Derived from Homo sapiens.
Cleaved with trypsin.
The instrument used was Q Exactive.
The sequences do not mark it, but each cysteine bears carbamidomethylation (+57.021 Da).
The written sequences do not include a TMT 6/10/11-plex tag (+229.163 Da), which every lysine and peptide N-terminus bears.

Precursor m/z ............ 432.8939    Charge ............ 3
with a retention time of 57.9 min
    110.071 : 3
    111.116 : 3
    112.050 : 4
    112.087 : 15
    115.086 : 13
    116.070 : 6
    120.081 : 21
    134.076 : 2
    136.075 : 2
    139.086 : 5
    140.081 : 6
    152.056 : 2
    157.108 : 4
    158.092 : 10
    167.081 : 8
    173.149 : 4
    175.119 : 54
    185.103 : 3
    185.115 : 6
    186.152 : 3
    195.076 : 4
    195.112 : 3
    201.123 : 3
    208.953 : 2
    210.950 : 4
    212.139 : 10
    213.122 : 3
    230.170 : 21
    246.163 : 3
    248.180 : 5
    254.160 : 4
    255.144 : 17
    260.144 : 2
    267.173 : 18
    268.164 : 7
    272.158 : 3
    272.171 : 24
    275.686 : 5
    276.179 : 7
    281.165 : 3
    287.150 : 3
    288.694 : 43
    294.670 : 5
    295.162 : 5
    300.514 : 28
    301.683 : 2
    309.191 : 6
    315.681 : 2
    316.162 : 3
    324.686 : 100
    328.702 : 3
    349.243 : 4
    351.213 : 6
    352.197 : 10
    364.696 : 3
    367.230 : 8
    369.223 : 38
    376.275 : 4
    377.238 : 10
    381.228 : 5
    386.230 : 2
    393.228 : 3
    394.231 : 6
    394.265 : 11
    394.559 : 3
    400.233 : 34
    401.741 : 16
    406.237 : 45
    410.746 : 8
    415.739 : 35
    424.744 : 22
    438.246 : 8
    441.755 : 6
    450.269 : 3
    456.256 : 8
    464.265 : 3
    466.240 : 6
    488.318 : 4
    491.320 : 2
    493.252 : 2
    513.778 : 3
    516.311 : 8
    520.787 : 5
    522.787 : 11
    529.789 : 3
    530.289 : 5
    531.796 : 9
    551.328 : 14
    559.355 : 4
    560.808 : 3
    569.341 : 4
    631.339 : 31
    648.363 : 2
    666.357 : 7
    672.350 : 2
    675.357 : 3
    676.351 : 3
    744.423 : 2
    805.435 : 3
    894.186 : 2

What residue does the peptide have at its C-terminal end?
Arginine, R.

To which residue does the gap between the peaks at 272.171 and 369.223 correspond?
The separation is 97.052, consistent with proline (P) at residue mass 97.053.

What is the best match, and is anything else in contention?
FRDLS(+79.97)PPR [99%]

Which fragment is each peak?
175.119 = y1 | 272.171 = y2 | 369.223 = y3 | 185.115 = y3^2+ | 377.238 = b1 | 267.173 = b2^2+ | 648.363 = b3 | 324.686 = b3^2+ | 381.228 = b4^2+ | 157.108 = y1-H2O | 158.092 = y1-NH3 | 254.160 = y2-H2O | 255.144 = y2-NH3 | 351.213 = y3-H2O | 352.197 = y3-NH3 | 438.246 = y4-H3PO4 | 551.328 = y5-H3PO4 | 666.357 = y6-H3PO4 | 516.311 = b2-NH3 | 631.339 = b3-NH3 | 315.681 = b3-H2O^2+ | 744.423 = b4-NH3 | 415.739 = b5-H3PO4^2+ | 464.265 = b6-H3PO4^2+ | 349.243 = a1 | 400.233 = p-H3PO4^3+ | 195.112 = internal PP | 112.087 = immonium R-NH3 | 120.081 = immonium F | 230.170 = cleaved tag

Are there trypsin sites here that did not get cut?
Uncut after R2; total 1.

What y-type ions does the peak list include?
y1, y2 and y3.